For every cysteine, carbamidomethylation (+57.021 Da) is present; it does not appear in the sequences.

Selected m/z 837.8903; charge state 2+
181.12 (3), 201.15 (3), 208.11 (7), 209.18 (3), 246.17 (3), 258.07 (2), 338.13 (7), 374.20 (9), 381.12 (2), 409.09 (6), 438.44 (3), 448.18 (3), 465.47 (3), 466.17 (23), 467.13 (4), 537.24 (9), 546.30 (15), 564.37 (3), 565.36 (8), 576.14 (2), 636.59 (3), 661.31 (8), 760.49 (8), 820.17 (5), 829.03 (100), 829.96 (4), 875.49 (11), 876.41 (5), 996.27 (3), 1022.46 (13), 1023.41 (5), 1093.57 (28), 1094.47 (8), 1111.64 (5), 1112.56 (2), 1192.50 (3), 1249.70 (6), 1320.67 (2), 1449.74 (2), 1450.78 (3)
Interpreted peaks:
mz,ion
246.17,y2
374.20,y3
546.30,y5
661.31,y6
760.49,y7
875.49,y8
438.44,y8 2+
1022.46,y9
1093.57,y10
1192.50,y11
1249.70,y12
1320.67,y13
1449.74,y14
208.11,b2-H2O
338.13,b3-NH3
409.09,b4-NH3
466.17,b5-NH3
564.37,b6-H2O
565.36,b6-NH3
1111.64,b11-H2O
829.03,p-H2O 2+
467.13,b5-NH3 isotope
876.41,y8 isotope
1023.41,y9 isotope
1094.47,y10 isotope
Likeliest peptide: QPEAGVAFDVDGDQAR (0.99)
Chemical formula: C70H107N21O27
Precursor mass error: +0.9 ppm
Intensity explained: 85%
Cleavages seen: 12 of 15
Residues whose order the peaks leave open: Q1-P2, G12-D13, A15-R16

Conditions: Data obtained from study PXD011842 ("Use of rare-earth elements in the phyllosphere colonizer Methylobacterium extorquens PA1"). Biological source: Methylorubrum extorquens PA1. Experimental condition: strain: PA1; material: bacterial cells; setting: in planta (Arabidopsis thaliana phyllosphere). The digestion used trypsin. Fragmentation was carried out by HCD, with Orbitrap Fusion as the instrument. Fragment tolerance: 0.5 m/z.